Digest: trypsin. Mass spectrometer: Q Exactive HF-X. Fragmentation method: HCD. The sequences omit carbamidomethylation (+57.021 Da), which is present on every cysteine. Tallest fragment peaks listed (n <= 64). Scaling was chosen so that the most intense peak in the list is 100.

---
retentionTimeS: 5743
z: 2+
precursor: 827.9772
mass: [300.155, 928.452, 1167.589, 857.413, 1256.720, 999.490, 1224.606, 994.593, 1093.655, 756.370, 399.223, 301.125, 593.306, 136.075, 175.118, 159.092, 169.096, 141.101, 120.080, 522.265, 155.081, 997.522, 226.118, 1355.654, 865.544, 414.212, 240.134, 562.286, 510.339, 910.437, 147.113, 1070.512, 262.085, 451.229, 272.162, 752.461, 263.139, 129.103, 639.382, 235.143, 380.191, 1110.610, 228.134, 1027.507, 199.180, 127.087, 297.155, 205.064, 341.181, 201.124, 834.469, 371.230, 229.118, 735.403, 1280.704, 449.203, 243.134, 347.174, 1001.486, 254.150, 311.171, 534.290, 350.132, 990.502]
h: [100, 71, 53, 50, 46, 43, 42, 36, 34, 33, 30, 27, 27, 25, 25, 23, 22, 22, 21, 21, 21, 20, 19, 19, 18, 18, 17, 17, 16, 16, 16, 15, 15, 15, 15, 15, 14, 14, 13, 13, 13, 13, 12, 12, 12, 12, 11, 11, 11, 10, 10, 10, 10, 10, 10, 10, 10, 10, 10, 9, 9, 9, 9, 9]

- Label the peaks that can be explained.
  y1-H2O 129.10, Imm-Y 136.08, y1 147.11, a3 272.16, b3 300.16, a4 371.23, internal IEH 380.19, b4 399.22, y4 510.34, a5 534.29, b5 562.29, y5 639.38, y6 752.46, y7 865.54, y8 994.59, y9 1093.66, y10 1256.72

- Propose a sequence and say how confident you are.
  ADIVYVEIIEHLLK - high, 99%

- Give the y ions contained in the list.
  y1, y4, y5, y6, y7, y8, y9 and y10.

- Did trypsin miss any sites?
  Missed cleavages: none.

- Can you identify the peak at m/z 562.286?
  m/z 562.286 is b5: the first 5 residues (ADIVY), charge 1+.

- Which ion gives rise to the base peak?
  What appears at m/z 300.155 is b3, namely the first 3 residues (ADI), charge 1+.